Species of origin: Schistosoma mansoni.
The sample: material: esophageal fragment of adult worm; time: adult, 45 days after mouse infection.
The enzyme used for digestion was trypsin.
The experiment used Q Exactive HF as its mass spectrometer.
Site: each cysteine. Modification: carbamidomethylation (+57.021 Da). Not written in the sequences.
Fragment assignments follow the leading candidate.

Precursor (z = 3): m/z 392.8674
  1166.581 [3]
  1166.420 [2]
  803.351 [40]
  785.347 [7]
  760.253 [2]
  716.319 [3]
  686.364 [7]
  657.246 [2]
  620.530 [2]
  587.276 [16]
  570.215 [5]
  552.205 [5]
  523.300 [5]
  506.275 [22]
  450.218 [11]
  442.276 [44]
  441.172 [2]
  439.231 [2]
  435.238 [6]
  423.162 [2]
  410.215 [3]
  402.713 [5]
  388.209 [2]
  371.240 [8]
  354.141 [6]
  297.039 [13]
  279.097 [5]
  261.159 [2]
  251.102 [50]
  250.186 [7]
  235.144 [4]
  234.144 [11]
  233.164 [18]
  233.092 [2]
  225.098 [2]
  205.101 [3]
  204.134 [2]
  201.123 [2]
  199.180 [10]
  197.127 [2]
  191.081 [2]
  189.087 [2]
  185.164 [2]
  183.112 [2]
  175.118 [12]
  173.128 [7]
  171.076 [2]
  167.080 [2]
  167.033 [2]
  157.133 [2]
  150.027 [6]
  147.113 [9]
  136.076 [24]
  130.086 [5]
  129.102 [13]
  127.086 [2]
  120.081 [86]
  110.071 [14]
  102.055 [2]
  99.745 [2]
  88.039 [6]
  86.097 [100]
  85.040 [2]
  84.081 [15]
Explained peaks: {"immonium K-NH3": 84.081, "immonium L/I": 86.097, "immonium E": 102.055, "immonium H": 110.071, "immonium F": 120.081, "y1-H2O": 129.102, "y1-NH3": 130.086, "y1": 147.113, "internal IS-CO": 173.128, "internal IS-H2O": 183.112, "internal IS": 201.123, "internal HS": 225.098, "a2": 233.164, "y2": 234.144, "b2": 261.159, "internal SEH": 354.141, "internal SEHS": 441.172, "y4": 450.218, "y5": 587.276, "y6": 716.319, "y7-H2O": 785.347, "y7": 803.351}
ID: FLISEHSESK
Assignment confidence: 99%
Explained intensity: 56%
Bond coverage: 7 of 9
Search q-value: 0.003
Observed mass: 1175.580 Da
Order not shown by the fragments: F1-L2, S7-E8